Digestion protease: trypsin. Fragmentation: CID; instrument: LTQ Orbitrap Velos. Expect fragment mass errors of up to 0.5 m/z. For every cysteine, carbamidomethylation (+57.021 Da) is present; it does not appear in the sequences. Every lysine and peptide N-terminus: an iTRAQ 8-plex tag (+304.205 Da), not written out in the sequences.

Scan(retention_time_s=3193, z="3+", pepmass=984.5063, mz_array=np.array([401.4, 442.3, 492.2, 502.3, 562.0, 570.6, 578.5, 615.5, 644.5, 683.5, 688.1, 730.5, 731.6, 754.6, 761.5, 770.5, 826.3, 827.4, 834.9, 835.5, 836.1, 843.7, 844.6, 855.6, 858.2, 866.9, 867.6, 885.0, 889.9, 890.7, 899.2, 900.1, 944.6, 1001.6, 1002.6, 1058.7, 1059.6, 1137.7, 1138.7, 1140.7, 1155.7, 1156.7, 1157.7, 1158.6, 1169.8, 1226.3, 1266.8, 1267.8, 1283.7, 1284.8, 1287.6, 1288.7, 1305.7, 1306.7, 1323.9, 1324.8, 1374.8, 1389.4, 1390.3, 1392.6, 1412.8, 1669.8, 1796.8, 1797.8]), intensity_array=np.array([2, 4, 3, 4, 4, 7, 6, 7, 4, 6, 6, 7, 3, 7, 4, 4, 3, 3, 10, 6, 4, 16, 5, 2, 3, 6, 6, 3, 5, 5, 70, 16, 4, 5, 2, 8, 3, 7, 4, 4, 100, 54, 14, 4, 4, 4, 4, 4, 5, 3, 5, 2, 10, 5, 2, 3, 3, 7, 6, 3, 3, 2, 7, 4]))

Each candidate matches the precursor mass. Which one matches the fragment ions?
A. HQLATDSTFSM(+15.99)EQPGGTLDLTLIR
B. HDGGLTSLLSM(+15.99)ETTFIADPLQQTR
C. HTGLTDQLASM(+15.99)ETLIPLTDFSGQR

HQLATDSTFSM(+15.99)EQPGGTLDLTLIR, option A. The b and y ion matches total 25 for A, 5 for B and 4 for C.

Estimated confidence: 0.99
Peak annotations: 401.4 [y3]; 442.3 [b1]; 502.3 [y4]; 578.5 [y11^2]; 615.5 [y5]; 683.5 [b3]; 730.5 [y6]; 731.6 [y6 isotope]; 754.6 [b4]; 770.5 [b11^2]; 834.9 [b12^2]; 843.7 [y7]; 844.6 [y7 isotope]; 855.6 [b5]; 899.2 [b13^2]; 944.6 [y8]; 1001.6 [y9]; 1002.6 [y9 isotope]; 1058.7 [y10]; 1059.6 [y10 isotope]; 1137.7 [y11-H2O]; 1140.7 [b8-H2O]; 1155.7 [y11]; 1156.7 [y11 isotope]; 1266.8 [y12-NH3]; 1267.8 [y12-NH3 isotope]; 1305.7 [b9]; 1306.7 [b9 isotope]; 1374.8 [b10-H2O]; 1389.4 [b23^2]; 1412.8 [y13]; 1796.8 [b13]; 1797.8 [b13 isotope]